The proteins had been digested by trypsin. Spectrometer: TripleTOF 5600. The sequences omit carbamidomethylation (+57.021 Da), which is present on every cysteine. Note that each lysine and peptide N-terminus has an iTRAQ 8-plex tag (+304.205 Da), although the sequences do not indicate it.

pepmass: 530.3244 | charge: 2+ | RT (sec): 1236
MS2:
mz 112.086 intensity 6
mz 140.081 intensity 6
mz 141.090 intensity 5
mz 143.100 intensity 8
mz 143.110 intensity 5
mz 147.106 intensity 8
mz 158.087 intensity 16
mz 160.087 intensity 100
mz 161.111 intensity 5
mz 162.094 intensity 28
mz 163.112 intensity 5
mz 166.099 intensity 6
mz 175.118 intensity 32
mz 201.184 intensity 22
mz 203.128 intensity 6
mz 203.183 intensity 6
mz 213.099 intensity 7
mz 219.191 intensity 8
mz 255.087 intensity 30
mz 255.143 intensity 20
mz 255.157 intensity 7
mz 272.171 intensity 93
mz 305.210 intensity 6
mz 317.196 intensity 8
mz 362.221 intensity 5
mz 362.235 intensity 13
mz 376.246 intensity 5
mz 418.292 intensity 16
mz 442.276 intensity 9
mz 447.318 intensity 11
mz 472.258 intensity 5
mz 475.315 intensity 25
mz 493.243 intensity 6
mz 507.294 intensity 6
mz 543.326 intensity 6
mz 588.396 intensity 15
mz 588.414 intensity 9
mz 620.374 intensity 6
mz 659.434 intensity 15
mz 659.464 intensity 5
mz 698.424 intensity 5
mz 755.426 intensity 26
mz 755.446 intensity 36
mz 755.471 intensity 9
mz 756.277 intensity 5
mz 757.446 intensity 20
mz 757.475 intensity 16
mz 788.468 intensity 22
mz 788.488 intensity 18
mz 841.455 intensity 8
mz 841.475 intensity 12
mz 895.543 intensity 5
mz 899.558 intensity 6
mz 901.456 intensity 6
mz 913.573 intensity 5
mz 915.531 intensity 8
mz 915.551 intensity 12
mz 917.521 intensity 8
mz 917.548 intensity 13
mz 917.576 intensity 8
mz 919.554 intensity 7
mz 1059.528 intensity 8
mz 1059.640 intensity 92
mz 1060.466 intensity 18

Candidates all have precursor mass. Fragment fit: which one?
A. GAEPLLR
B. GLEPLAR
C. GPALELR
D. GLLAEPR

Selected: D, GLLAEPR.

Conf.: 98%
Fragment assignments: R-NH3 immonium at 112.086, y1 at 175.118, y2-NH3 at 255.143, y2 at 272.171, tag ion at 305.210, b1 at 362.235, a2 at 447.318, y4 at 472.258, b2 at 475.315, b3 at 588.396, b4 at 659.434, y6 at 698.424, b5 at 788.488, p at 1059.640